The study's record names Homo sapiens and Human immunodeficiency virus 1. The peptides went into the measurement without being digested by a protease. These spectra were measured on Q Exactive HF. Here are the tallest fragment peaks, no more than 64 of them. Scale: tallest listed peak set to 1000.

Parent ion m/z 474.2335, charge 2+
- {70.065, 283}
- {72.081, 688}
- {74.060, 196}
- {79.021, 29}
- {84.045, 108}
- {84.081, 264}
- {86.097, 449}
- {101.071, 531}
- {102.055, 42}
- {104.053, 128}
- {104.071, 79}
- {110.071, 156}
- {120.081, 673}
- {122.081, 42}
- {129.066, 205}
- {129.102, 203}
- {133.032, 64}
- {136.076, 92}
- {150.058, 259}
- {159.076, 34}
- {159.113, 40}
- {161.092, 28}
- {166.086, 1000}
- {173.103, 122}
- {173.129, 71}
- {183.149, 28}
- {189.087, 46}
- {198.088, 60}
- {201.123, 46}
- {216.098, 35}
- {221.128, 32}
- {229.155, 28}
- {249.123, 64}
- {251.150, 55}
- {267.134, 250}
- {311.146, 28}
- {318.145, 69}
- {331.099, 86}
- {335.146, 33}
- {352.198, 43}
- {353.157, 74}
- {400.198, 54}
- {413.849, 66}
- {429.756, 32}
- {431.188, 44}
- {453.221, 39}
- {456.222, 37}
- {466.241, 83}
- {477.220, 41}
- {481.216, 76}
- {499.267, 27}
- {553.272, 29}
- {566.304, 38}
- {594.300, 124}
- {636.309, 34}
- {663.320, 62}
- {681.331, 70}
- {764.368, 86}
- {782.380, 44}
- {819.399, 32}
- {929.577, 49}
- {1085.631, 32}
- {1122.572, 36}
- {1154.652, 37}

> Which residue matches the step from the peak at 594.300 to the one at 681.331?
For a gap of 87.031, the match is serine (S), with residue mass 87.032.

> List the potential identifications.
GANTHLSTF (0.99)

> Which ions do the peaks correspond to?
166.086 → y1
120.081 → F immonium
101.071 → a2
86.097 → L/I immonium
267.134 → y2
129.066 → b2
74.060 → T immonium
110.071 → H immonium
594.300 → b6
764.368 → b8-H2O
466.241 → NTHL internal
481.216 → b5
353.157 → NTH internal
173.129 → LS-CO internal
681.331 → b7
249.123 → y2-H2O
663.320 → b7-H2O
198.088 → NT-H2O internal
251.150 → HL internal
201.123 → LS internal
189.087 → ST internal
782.380 → b8
352.198 → THL internal
453.221 → a5
566.304 → a6
216.098 → NT internal
335.146 → NTH-H2O internal
819.399 → y7
161.092 → ST-CO internal

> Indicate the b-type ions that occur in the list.
b2, b5, b6, b7 and b8.